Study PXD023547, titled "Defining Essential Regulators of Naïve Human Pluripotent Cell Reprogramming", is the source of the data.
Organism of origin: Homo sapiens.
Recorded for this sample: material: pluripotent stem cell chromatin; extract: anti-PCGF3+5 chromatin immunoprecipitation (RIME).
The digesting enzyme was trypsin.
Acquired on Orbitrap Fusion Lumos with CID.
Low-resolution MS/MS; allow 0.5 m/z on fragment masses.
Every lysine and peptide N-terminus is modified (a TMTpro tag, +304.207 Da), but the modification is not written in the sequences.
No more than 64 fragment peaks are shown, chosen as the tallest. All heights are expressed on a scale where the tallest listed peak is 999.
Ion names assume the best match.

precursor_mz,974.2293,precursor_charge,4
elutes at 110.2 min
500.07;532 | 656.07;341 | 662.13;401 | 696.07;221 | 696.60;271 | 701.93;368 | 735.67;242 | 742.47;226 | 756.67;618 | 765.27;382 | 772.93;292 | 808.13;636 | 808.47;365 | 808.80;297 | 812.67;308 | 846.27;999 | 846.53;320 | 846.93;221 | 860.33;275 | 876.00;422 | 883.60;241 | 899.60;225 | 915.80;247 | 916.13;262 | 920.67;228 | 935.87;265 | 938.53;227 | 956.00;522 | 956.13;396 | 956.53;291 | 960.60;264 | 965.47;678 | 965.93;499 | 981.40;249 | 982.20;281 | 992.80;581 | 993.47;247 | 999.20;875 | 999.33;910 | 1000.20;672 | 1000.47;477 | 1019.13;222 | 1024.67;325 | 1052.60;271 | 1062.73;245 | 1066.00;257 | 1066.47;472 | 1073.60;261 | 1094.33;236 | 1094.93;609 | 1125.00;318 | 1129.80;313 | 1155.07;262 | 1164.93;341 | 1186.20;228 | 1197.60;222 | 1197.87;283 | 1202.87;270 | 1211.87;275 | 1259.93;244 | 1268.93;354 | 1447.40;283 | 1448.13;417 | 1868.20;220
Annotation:
999.33,y(8)
956.00,y(15)^2
981.40,b(6)
992.80,b(12)^2
1066.47,b(13)^2 +F
1268.93,b(16)^2 +YEI
1448.13,b(19)^2 +LN[Deamidated]M
1000.20,y(8) M+1
Call: ADNNFN[Deamidated]KEQQNAFYEILN[Deamidated]MPNLNEEQR - outside chance / ADN[Deamidated]NFNKEQQNAFYEILN[Deamidated]MPNLNEEQR - outside chance / ADNN[Deamidated]FNKEQQNAFYEILN[Deamidated]MPNLNEEQR - outside chance / ADNNFNKEQQN[Deamidated]AFYEILN[Deamidated]MPNLNEEQR - outside chance
Same sequence; the site is what is uncertain.
Neutral mass: 3892.888 Da